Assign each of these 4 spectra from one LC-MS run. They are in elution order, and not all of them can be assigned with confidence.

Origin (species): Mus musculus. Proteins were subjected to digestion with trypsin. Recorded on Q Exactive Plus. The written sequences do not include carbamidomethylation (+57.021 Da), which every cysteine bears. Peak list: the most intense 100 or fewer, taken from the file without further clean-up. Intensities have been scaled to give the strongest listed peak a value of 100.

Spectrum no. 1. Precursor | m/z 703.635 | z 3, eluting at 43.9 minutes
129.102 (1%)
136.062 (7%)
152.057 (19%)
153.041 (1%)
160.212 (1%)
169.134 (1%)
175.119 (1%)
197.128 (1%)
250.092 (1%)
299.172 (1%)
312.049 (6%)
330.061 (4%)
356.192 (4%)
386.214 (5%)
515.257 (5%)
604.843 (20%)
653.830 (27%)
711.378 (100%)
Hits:
1) SS(+79.97)PSTDHYSQEVPVEPNR, 30%
2) SSPS(+79.97)TDHYSQEVPVEPNR, 10%
3) SSPSTDHYS(+79.97)QEVPVEPNR, 5%
4) S(+79.97)SPSTDHYSQEVPVEPNR, 5%
Fragment assignments under the best match:
169.134	VP-CO internal
175.119	y1
197.128	VP internal
356.192	y6++
386.214	y3
515.257	y4
711.378	y6

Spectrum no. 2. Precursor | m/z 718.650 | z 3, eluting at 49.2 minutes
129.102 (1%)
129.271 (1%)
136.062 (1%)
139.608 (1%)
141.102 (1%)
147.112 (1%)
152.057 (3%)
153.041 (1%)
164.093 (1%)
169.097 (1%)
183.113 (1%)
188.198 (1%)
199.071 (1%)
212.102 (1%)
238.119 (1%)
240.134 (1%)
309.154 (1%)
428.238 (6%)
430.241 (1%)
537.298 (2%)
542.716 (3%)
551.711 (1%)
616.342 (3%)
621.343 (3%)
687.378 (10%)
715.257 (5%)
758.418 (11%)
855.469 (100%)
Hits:
1) QGS(+79.97)RPGS(+79.97)PGSEVPAASVTGPR, 40%
2) QGSRPGS(+79.97)PGS(+79.97)EVPAASVTGPR, 40%
3) QGS(+79.97)RPGSPGS(+79.97)EVPAASVTGPR, 10%
Protein: WD repeat-containing protein 90 (Wdr90, Q6ZPG2)
Fragment assignments under the best match:
141.102	PA-CO internal
169.097	PA internal
240.134	PAA internal
428.238	y9++
430.241	y4
616.342	y6
687.378	y7
758.418	y8
855.469	y9

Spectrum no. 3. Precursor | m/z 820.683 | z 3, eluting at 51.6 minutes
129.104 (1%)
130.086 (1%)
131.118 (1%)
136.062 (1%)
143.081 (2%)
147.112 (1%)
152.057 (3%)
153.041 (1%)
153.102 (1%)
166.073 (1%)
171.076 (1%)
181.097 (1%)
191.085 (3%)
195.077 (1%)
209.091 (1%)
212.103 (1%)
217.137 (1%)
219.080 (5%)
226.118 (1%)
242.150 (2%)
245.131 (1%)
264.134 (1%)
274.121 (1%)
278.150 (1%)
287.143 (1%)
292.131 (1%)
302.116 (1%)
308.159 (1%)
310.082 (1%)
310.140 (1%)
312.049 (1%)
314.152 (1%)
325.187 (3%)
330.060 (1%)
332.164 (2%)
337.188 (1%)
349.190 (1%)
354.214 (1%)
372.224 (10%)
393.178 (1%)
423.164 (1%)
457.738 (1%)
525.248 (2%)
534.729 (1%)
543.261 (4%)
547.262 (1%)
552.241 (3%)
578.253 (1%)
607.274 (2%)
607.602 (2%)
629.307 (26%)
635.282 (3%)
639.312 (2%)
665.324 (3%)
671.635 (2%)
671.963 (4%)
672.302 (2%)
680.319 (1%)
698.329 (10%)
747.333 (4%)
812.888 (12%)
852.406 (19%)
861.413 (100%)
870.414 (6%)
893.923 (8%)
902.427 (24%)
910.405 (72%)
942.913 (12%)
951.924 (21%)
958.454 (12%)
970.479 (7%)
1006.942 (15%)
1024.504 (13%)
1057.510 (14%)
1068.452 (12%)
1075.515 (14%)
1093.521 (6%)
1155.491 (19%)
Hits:
1) SMLQT(+79.97)PPDQNLSGSKS(+79.97)PCPQK, 90%
2) SMLQT(+79.97)PPDQNLSGS(+79.97)KSPCPQK, 5%
Theoretical neutral mass: 2459.0263 Da; Protein: Serine/arginine repetitive matrix protein 2 (Srrm2, Q8BTI8)
Fragment assignments under the best match:
129.104	y1-H2O
130.086	y1-NH3
147.112	y1
191.085	a2
217.137	ML-CO internal
219.080	b2
226.118	PQ internal
242.150	LQ internal
245.131	ML internal
310.082	QT(+79.97) internal
310.140	PPD internal
314.152	b3-H2O
332.164	b3
354.214	y3-H2O
372.224	y3
423.164	LQT(+79.97) internal
534.729	y9++
543.261	b5-H3PO4
552.241	PPDQN internal
578.253	y10++
629.307	y5
665.324	PPDQNL internal
698.329	y6-H3PO4
747.333	y13-NH3++
812.888	y15-H3PO4++
861.413	y16-H3PO4++
910.405	y16++
951.924	y17-H3PO4++
970.479	y9-H3PO4
1057.510	y10-H3PO4
1068.452	y9
1155.491	y10

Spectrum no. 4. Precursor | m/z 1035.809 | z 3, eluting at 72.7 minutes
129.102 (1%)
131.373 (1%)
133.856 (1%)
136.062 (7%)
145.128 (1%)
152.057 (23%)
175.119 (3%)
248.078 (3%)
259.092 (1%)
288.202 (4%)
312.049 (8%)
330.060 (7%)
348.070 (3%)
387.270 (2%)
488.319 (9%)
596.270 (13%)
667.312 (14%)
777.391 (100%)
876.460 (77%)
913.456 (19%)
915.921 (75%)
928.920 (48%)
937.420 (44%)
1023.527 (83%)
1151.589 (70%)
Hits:
1) KAETPASVEETEEDLS(+79.97)GTQFVCETVIR, 70%
2) KAETPASVEET(+79.97)EEDLSGTQFVCETVIR, 10%
Fragment assignments under the best match:
175.119	y1
259.092	EE internal
288.202	y2
387.270	y3
488.319	y4
777.391	y6
876.460	y7
913.456	b9
928.920	b18-H3PO4++
1023.527	y8
1151.589	y9